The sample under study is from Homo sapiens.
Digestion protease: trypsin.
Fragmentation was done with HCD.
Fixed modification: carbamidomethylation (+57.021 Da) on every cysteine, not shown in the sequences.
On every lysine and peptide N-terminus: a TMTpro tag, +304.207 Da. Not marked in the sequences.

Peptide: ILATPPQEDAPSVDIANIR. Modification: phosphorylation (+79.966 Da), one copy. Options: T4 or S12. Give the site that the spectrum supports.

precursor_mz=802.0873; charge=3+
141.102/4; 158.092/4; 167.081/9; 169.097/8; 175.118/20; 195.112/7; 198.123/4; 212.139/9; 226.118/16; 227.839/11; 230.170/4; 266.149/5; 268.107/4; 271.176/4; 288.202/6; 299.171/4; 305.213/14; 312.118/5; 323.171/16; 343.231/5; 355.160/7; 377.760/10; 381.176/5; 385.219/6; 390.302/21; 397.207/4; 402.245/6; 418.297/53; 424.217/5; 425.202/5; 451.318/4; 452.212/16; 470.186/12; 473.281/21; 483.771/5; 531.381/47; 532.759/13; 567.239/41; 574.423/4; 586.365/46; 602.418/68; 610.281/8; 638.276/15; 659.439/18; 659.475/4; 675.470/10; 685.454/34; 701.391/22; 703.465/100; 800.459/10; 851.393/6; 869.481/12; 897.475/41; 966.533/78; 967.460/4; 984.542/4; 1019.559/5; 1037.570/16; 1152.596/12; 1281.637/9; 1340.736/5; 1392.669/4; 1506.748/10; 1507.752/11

ion(s): y9++ at 532.759, b4 at 703.465 and y15++ at 851.393 | fits: S12 | does not fit: T4. The modification resides on S12; written in full, ILATPPQEDAPS(+79.97)VDIANIR.

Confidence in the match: firm, 99%
Explained peaks: 141.10 [int(AP-CO)] | 158.09 [y1-NH3] | 169.10 [int(AP)] | 175.12 [y1] | 195.11 [int(PP)] | 198.12 [int(PQ-CO)] | 226.12 [int(PQ)] | 271.18 [y2-NH3] | 288.20 [y2] | 299.17 [int(IAN)] | 305.21 [whole tag] | 323.17 [int(PPQ)] | 355.16 [int(PQE)] | 385.22 [y3-NH3] | 390.30 [a1] | 402.25 [y3] | 418.30 [b1] | 424.22 [int(TPPQ)] | 452.21 [int(PPQE)] | 470.19 [int(PQED)] | 473.28 [y4] | 483.77 [y9-H3PO4++] | 531.38 [b2] | 532.76 [y9++] | 567.24 [int(PPQED)] | 574.42 [a3] | 586.37 [y5] | 602.42 [b3] | 638.28 [int(PPQEDA)] | 675.47 [a4] | 685.45 [b4-H2O] | 701.39 [y6] | 703.47 [b4] | 800.46 [y7] | 851.39 [y15++] | 869.48 [y8-H3PO4] | 966.53 [y9-H3PO4] | 967.46 [y8] | 1037.57 [y10-H3PO4] | 1152.60 [y11-H3PO4] | 1281.64 [y12-H3PO4] | 1340.74 [b10] | 1506.75 [y14-H3PO4] | 1507.75 [y14-H3PO4 isotope]